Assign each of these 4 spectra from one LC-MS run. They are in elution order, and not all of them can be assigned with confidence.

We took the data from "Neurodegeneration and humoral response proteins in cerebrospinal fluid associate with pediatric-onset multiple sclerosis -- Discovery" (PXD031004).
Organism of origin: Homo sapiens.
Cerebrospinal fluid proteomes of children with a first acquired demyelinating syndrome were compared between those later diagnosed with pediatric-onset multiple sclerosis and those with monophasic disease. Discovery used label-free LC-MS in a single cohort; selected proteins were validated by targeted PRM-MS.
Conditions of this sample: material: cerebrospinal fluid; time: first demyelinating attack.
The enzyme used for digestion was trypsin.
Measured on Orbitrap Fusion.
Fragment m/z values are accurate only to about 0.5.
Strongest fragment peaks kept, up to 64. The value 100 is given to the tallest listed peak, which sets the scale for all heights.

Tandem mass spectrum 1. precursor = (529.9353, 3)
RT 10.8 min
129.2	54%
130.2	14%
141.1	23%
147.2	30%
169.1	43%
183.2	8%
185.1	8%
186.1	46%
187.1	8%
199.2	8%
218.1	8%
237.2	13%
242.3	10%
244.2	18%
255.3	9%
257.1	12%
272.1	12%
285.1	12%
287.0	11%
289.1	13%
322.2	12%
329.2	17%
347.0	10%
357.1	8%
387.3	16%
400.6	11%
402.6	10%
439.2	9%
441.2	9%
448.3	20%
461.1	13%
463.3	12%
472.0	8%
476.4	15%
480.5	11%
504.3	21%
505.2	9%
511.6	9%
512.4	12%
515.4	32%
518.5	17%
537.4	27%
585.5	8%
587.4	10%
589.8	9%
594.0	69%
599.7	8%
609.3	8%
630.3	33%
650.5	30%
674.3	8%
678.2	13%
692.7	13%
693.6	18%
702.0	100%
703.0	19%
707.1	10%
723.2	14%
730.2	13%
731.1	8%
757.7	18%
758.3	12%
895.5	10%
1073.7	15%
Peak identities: 129.2 [y1-H2O]; 147.2 [y1]; 169.1 [b2-NH3]; 186.1 [b2]; 244.2 [y2]; 272.1 [b3-NH3]; 289.1 [b3]; 480.5 [y8++]; 515.4 [y4]; 537.4 [y9++ or b10++]; 594.0 [y10++]; 630.3 [y5]; 650.5 [y11++]; 702.0 [y12++]; 1073.7 [y9 or b10]
Putative peptide: GQCIINSNKDDRPK
P(correct): 99%
Precursor mass error: +0.4 ppm
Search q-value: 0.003
Source protein: Afamin (AFM, P43652)
Residues whose order the peaks leave open: G1-Q2, I5-N6, S7-K9, D11-R12

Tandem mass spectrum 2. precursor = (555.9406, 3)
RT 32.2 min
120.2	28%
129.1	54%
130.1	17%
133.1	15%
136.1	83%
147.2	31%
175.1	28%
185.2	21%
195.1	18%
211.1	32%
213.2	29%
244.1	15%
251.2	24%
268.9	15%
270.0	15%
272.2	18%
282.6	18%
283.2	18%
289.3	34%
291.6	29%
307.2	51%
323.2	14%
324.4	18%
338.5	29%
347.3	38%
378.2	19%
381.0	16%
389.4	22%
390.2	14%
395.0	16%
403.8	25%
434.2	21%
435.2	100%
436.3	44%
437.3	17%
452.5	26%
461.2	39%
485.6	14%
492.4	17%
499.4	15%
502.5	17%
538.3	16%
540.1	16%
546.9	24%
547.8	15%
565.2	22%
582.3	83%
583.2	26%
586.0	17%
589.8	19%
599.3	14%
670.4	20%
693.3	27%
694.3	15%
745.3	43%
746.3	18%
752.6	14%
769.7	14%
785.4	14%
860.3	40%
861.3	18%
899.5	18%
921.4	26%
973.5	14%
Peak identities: 120.2 [immonium F]; 129.1 [y1-H2O]; 136.1 [immonium Y]; 147.2 [y1]; 283.2 [b5++]; 307.2 [y2]; 323.2 [b3]; 347.3 [b6++]; 378.2 [y3]; 403.8 [b7++]; 435.2 [y4]; 461.2 [b8++]; 565.2 [y5-NH3 or b5]; 582.3 [y5]; 583.2 [y5 M+1]; 693.3 [b6]; 694.3 [b6 M+1]; 745.3 [y6]; 746.3 [y6 M+1]; 769.7 [y13++]; 860.3 [y7]; 861.3 [y7 M+1]; 921.4 [b8]; 973.5 [y8]
Putative peptide: KGHQ[Deamidated]LQLDYFGAC[Carbamidomethyl]K
P(correct): 75%
Alternative assignments: KGHQLQ[Deamidated]LDYFGAC[Carbamidomethyl]K [20%]
Source protein: SPARC-like protein 1 (SPARCL1, Q14515)

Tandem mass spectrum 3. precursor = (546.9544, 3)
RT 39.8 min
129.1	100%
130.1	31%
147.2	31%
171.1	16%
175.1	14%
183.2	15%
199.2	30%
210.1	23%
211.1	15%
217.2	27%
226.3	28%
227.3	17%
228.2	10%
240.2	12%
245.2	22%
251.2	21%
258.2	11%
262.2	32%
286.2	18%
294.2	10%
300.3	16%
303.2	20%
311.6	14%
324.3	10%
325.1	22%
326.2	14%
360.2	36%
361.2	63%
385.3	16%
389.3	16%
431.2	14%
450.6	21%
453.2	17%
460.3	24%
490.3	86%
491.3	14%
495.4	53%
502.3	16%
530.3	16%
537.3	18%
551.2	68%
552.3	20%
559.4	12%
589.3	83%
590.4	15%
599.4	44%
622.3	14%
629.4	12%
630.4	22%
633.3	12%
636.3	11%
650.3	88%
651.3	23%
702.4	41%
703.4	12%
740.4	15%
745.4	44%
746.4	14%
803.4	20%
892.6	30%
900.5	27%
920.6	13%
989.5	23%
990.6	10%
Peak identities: 129.1 [y1-H2O]; 147.2 [y1]; 245.2 [y2-NH3]; 251.2 [b2]; 262.2 [y2]; 361.2 [y3]; 460.3 [y4]; 495.4 [y9++]; 551.2 [b5]; 552.3 [b5 M+1]; 559.4 [y5]; 630.4 [y6]; 633.3 [b6-NH3]; 650.3 [b6]; 651.3 [b6 M+1]; 745.4 [y7]; 746.4 [y7 M+1]; 892.6 [y8]; 989.5 [y9]; 990.6 [y9 M+1]
Putative peptide: IHGQ[Deamidated]NVPFDAVVVDK
P(correct): 60%
Alternative assignments: IHGQN[Deamidated]VPFDAVVVDK [40%]
Source protein: Calsyntenin-1 (CLSTN1, O94985)

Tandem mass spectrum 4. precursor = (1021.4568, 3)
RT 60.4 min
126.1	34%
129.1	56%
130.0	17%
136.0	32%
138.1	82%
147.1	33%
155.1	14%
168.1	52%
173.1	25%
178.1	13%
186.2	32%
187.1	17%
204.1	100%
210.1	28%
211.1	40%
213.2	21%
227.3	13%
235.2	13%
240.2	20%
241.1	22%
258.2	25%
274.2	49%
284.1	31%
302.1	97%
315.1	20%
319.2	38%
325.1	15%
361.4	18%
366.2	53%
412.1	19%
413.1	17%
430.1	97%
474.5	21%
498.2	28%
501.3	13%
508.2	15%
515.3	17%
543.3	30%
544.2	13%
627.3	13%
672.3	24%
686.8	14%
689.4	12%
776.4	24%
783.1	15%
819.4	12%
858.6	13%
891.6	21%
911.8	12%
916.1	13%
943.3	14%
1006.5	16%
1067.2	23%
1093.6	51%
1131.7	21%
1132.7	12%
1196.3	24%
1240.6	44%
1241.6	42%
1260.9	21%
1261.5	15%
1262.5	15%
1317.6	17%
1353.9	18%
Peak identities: 129.1 [y1-H2O]; 136.0 [immonium Y]; 147.1 [y1]; 155.1 [b2-H2O]; 173.1 [b2]; 274.2 [a3]; 284.1 [b3-H2O]; 302.1 [b3]; 361.4 [y3]; 412.1 [b4-H2O]; 430.1 [b4]; 543.3 [b5]; 544.2 [b5 M+1]; 672.3 [b6]; 689.4 [y6]; 776.4 [y7]; 891.6 [y8]; 911.8 [b15++]; 1006.5 [y9]; 1067.2 [y18++]; 1093.6 [y10]; 1131.7 [y19++]; 1196.3 [y20++]; 1240.6 [y11]; 1241.6 [y11 M+1]; 1260.9 [y21++]; 1317.6 [y22++]
Putative peptide: DGEQIEQ[Deamidated]EEDDEKYIFSDDSSQLTIK
P(correct): 85%
Alternative assignments: DGEQIEQEEDDEKYIFSDDSSQLTIK at M+1 [10%]
Precursor mass error: +2.4 ppm
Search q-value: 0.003
Source protein: Neural cell adhesion molecule 1 (NCAM1, P13591)
Residues whose order the peaks leave open: D1-G2, E9-I15, S21-L23, T24-I25